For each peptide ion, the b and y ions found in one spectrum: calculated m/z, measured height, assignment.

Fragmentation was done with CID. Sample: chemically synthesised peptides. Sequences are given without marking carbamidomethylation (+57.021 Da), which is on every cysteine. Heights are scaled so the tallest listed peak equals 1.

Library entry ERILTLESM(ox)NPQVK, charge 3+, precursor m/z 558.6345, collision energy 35
[
246.181: 0.03 [y2]
286.151: 0.01 [b2]
363.729: 0.04 [b6^2]
366.689: 0.03 [y6^2]
374.240: 0.02 [y3]
399.235: 0.01 [b3]
410.205: 0.20 [y7^2]
428.250: 0.13 [b7^2]
471.293: 0.24 [y4]
474.726: 0.07 [y8^2]
512.319: 0.04 [b4]
531.268: 0.10 [y9^2]
545.284: 0.13 [b9^2]
581.792: 0.04 [y10^2]
585.336: 0.20 [y5]
602.306: 0.23 [b10^2]
613.367: 0.06 [b5]
694.876: 0.02 [y12^2]
714.861: 0.08 [b12^2]
726.451: 0.08 [b6]
732.371: 0.08 [y6]
764.395: 1.00 [b13^2]
772.927: 0.02 [y13^2]
819.403: 0.13 [y7]
855.493: 0.09 [b7]
942.525: 0.02 [b8]
948.445: 0.03 [y8]
]

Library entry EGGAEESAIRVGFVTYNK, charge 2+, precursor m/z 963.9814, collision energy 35
[
424.219: 0.17 [y3]
444.173: 0.02 [b5]
500.738: 0.02 [b10^2]
525.267: 0.68 [y4]
542.301: 0.05 [y9^2]
550.273: 0.10 [b11^2]
573.215: 0.07 [b6]
578.783: 0.07 [b12^2]
598.843: 0.02 [y10^2]
624.335: 0.22 [y5]
634.362: 0.10 [y11^2]
660.247: 0.07 [b7]
677.878: 0.05 [y12^2]
701.852: 0.37 [b14^2]
731.284: 0.12 [b8]
742.399: 0.24 [y13^2]
752.376: 0.05 [b15^2]
771.404: 0.15 [y6]
806.920: 0.05 [y14^2]
828.425: 0.39 [y7]
833.907: 0.07 [b16^2]
842.439: 0.10 [y15^2]
844.368: 0.17 [b9]
870.949: 0.41 [y16^2]
890.929: 0.32 [b17^2]
899.460: 1.00 [y17^2]
927.493: 0.41 [y8]
1000.469: 0.34 [b10]
1083.595: 0.37 [y9]
1099.538: 0.29 [b11]
1156.559: 0.22 [b12]
1196.679: 0.17 [y10]
1267.716: 0.20 [y11]
1303.628: 0.20 [b13]
1354.748: 0.32 [y12]
1402.696: 0.59 [b14]
1483.790: 0.12 [y13]
1503.744: 0.22 [b15]
1612.833: 0.05 [y14]
1666.807: 0.20 [b16]
1683.870: 0.02 [y15]
1780.850: 0.10 [b17]
]

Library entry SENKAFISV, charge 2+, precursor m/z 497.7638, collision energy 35
[
205.118: 0.38 [y2]
217.082: 0.10 [b2]
318.202: 0.08 [y3]
331.125: 0.01 [b3]
332.705: 0.05 [y6^2]
395.708: 0.04 [b7^2]
439.224: 0.23 [b8^2]
459.220: 0.07 [b4]
465.271: 0.07 [y4]
530.257: 0.07 [b5]
536.308: 0.04 [y5]
664.403: 0.04 [y6]
677.325: 0.27 [b6]
778.446: 0.34 [y7]
790.409: 1.00 [b7]
877.441: 0.23 [b8]
]

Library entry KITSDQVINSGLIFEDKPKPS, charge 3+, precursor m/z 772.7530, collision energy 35
[
242.186: 0.04 [b2]
278.676: 0.07 [y5^2]
336.190: 0.07 [y6^2]
337.179: 0.04 [b6^2]
343.234: 0.04 [b3]
428.250: 0.22 [y4]
430.266: 0.07 [b4]
474.245: 0.22 [y8^2]
500.277: 0.04 [b9^2]
530.787: 0.19 [y9^2]
543.793: 0.07 [b10^2]
545.293: 0.19 [b5]
556.345: 0.37 [y5]
572.304: 0.11 [b11^2]
587.329: 0.15 [y10^2]
615.840: 0.22 [y11^2]
628.846: 0.22 [b12^2]
659.356: 0.33 [y12^2]
671.372: 0.56 [y6]
673.352: 0.37 [b6]
685.388: 0.26 [b13^2]
716.378: 0.44 [y13^2]
758.922: 0.26 [b14^2]
800.415: 0.19 [y7]
822.454: 0.15 [y15^2]
823.443: 0.11 [b15^2]
880.957: 0.15 [b16^2]
885.504: 0.22 [b8]
886.483: 0.33 [y16^2]
945.004: 0.15 [b17^2]
947.483: 0.85 [y8]
987.513: 0.30 [y18^2]
993.531: 0.11 [b18^2]
999.547: 0.15 [b9]
1038.036: 0.78 [y19^2]
1057.578: 1.00 [b19^2]
1060.567: 0.26 [y9]
1086.579: 0.04 [b10]
1094.578: 0.48 [y20^2]
1106.105: 0.11 [b20^2]
1143.600: 0.15 [b11]
1173.651: 0.07 [y10]
1230.673: 0.07 [y11]
1256.684: 0.22 [b12]
1317.705: 0.04 [y12]
1369.769: 0.11 [b13]
1431.748: 0.04 [y13]
]

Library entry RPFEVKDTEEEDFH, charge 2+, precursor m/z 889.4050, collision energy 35
[
254.161: 0.05 [b2]
303.145: 0.30 [y2]
401.230: 0.03 [b3]
418.172: 0.06 [y3]
530.272: 0.23 [b4]
547.215: 0.14 [y4]
551.780: 0.05 [b9^2]
575.238: 0.01 [y9^2]
616.301: 0.05 [b10^2]
624.773: 0.04 [y10^2]
629.341: 0.24 [b5]
676.257: 0.11 [y5]
680.823: 0.12 [b11^2]
689.294: 0.03 [y11^2]
738.336: 0.40 [b12^2]
757.436: 0.33 [b6]
805.300: 0.06 [y6]
811.870: 0.46 [b13^2]
872.462: 1.00 [b7]
906.348: 0.44 [y7]
973.510: 0.07 [b8]
1021.375: 0.24 [y8]
1102.553: 0.26 [b9]
1149.469: 0.05 [y9]
1231.595: 0.21 [b10]
1248.538: 0.10 [y10]
1360.638: 0.18 [b11]
1377.580: 0.10 [y11]
1475.665: 0.95 [b12]
1524.649: 0.24 [y12]
1621.702: 0.08 [y13]
1622.733: 0.74 [b13]
]

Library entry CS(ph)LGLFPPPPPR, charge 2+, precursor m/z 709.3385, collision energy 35
[
369.224: 0.02 [y3]
466.277: 0.02 [y4]
563.330: 0.03 [y5]
611.226: 0.02 [b5]
660.383: 1.00 [y6]
758.294: 0.05 [b6]
807.451: 0.05 [y7]
1049.453: 0.01 [b9]
]

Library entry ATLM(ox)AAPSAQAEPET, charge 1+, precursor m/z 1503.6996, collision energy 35
[
575.286: 0.07 [b6]
745.336: 0.03 [y7]
759.371: 0.03 [b8]
830.408: 0.13 [b9]
832.368: 0.03 [y8]
929.421: 1.00 [y9]
958.466: 0.20 [b10]
1000.458: 0.10 [y10]
1029.503: 0.20 [b11]
1071.495: 0.03 [y11]
1158.546: 0.87 [b12]
1384.641: 0.07 [b14]
]